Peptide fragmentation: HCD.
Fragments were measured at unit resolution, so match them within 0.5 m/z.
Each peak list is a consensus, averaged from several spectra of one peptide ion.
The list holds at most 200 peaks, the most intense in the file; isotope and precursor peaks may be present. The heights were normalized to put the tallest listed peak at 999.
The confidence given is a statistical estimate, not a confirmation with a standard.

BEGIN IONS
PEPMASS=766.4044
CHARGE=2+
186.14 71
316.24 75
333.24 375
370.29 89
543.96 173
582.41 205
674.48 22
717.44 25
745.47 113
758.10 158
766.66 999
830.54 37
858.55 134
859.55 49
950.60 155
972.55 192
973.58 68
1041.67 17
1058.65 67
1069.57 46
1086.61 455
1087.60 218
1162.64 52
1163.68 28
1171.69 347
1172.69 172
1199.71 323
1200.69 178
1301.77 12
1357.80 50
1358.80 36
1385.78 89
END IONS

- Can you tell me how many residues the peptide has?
  The peptide has 12 residues.

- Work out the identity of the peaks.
  186.14 (a2), 316.24 (y2-NH3), 333.24 (y2), 370.29 (b3), 543.96 (b9 2+), 582.41 (b5), 674.48 (y5), 717.44 (a6), 745.47 (b6), 830.54 (a7), 858.55 (b7), 859.55 (b7 isotope), 950.60 (y7), 972.55 (b8), 973.58 (b8 isotope), 1058.65 (a9), 1069.57 (b9-NH3), 1086.61 (b9), 1087.60 (b9 isotope), 1162.64 (y9), 1163.68 (y9 isotope), 1199.71 (b10), 1200.69 (b10 isotope), 1301.77 (y10-NH3), 1357.80 (a11), 1385.78 (b11)

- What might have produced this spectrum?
  * NVRPDYLNNIWK | 0.99

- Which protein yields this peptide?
  Superoxide dismutase [Mn] 3.1, mitochondrial (SODA.4, P09233), residues 208 to 219 (other genes whose proteins hold it: 3).

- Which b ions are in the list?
  b3, b5, b6, b7, b8, b9, b10 and b11.